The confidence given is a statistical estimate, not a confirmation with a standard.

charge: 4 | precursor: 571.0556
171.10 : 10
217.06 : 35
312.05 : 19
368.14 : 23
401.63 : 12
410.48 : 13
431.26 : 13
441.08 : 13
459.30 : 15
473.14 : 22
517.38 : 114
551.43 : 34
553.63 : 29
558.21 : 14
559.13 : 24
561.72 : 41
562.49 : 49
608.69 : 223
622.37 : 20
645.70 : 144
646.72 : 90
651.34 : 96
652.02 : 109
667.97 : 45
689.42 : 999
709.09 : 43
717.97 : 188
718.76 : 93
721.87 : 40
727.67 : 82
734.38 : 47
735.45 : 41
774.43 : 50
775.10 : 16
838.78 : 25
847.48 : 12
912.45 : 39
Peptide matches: {"TDLEM(ox)QIE(me)GLKEELAYLKK": "45%", "TDLEM(ox)QIEGLKE(me)ELAYLKK": "20%", "TDLEM(ox)QIEGLKEE(me)LAYLKK": "20%"}
Same sequence; the site is what is uncertain.
Protein: Keratin, type I cytoskeletal 19 (KRT19, P08727)
Location: 198-216
Protein's organism: Homo sapiens
Peak identities (first sequence):
ion	m/z
y17+++	689.42
y15+++	608.69
y12++	717.97
y16+++	651.34
y18+++	727.67
b6	734.38
y9++	561.72
b2	217.06
y4	551.43
y14++	838.78

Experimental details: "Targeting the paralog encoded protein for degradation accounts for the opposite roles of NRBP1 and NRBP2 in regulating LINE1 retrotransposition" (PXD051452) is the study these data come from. The sample material stems from Homo sapiens. The sample: strain: MCF-7; material: cells; extract: immunoprecipitate, in-gel trypsin digest. The peptides come from proteins digested with trypsin. MS2 resolution: low (0.5 m/z tolerance).